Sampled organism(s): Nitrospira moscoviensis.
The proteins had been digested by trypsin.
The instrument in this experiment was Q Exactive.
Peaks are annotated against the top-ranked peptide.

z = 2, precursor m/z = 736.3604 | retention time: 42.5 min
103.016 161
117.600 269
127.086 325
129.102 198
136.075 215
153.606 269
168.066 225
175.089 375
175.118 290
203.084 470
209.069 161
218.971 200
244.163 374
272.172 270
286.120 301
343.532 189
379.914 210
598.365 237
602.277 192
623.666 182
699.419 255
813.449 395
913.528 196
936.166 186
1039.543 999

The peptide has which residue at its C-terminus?
R (arginine).

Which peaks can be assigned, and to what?
y1 +R 175.12
y2 +P 272.17
y5 +VLN 598.37
y6 +T 699.42
y7 +N 813.45
y9 +PE 1039.54
b2 +AM 203.08
b3-H2O 286.12
a2 175.09

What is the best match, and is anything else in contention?
1. AMTEPENTVLNPR: 0.99

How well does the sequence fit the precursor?
Calc. m/z 736.3641, error -5.0 ppm.